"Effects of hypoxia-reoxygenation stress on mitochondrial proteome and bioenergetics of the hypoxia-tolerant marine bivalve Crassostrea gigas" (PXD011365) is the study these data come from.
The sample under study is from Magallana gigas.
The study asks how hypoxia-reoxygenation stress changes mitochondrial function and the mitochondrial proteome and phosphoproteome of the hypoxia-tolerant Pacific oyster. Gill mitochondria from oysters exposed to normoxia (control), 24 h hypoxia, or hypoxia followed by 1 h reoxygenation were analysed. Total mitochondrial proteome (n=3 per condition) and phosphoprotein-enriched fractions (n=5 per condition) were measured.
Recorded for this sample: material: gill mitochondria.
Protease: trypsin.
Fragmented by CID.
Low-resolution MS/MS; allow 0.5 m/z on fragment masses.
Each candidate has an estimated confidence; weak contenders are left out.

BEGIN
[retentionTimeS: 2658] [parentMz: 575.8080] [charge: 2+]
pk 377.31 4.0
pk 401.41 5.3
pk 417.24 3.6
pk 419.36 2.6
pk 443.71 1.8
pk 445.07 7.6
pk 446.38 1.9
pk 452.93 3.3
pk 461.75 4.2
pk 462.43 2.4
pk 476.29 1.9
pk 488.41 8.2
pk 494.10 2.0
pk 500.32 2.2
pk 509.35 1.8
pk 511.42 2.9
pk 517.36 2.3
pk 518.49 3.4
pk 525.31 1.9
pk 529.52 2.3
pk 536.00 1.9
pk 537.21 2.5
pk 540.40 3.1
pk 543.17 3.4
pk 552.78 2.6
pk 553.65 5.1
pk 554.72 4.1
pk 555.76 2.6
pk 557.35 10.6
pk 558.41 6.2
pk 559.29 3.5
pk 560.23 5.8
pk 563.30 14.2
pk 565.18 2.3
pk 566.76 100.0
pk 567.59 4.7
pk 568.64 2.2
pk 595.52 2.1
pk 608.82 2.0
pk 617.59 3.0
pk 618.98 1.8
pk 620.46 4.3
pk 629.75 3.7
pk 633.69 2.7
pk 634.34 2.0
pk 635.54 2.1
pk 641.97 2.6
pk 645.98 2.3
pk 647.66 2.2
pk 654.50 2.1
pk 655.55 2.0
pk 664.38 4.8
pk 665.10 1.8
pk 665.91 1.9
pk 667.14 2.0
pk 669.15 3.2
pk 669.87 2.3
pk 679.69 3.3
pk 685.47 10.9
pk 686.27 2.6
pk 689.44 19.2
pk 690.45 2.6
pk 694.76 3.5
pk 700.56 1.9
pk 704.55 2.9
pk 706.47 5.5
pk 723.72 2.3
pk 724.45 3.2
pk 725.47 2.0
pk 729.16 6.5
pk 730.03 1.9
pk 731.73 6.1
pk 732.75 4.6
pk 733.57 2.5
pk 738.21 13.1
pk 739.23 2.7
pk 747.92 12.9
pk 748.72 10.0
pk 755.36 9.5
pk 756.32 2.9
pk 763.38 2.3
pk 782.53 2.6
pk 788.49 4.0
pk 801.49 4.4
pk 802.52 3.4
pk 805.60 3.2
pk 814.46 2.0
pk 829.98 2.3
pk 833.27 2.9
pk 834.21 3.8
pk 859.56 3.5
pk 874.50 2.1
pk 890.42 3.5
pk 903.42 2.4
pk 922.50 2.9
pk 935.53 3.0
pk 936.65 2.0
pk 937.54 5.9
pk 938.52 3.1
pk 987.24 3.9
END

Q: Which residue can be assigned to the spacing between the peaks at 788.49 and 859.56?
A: For a gap of 71.07, the match is alanine (A), with residue mass 71.04.

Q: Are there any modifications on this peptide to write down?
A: No, nothing to report.

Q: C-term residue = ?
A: Residue: lysine (K).

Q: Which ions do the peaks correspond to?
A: b4 at 462.43, y5-NH3 at 557.35, p-H2O++ at 566.76, b6 at 664.38, y6 at 689.44, y6 13C at 690.45, y7 at 788.49, y8 at 859.56

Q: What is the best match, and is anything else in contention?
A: QYAVDSNLLK, almost certain, 98%

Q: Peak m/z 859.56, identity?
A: m/z 859.56, ion y8, the last 8 residues (AVDSNLLK), charge 1+.

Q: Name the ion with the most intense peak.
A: m/z: 566.76 | Ion: p-H2O++ | Description: the whole peptide after loss of water

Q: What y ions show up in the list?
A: y6, y7 and y8.